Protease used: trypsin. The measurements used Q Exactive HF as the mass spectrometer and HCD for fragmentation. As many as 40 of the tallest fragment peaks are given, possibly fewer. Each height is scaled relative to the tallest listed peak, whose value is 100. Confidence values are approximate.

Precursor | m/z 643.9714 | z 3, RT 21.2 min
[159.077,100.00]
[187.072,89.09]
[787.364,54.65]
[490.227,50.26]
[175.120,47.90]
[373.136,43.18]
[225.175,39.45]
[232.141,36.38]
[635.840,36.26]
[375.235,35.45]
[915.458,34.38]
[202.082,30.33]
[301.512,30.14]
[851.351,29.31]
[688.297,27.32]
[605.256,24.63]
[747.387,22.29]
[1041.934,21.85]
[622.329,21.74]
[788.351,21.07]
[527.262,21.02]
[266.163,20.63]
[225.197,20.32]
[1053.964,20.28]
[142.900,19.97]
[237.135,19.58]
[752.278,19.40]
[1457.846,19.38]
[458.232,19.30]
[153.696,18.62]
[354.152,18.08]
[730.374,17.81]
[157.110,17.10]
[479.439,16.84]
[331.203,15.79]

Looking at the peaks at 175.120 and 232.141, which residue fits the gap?
Subtraction gives 57.021, which matches the residue mass of glycine (G) (57.021).

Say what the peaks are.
{"175.120": "y1 +R", "232.141": "y2 +G", "490.227": "y4 +EE", "605.256": "y5 +D", "851.351": "y7 +VM(ox)", "187.072": "b2 +DA", "373.136": "b4 +AD", "157.110": "y1-H2O", "787.364": "y7-CH4SO", "915.458": "y8-CH4SO", "159.077": "a2", "237.135": "VH internal", "266.163": "HK internal"}

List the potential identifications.
DAADVKDVHKVM(ox)DEEGR
Confidence: firm, 99%

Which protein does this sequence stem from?
Pyruvate kinase (pyk, A0ABY6IF33), residues 194 to 210.

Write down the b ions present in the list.
b2 and b4.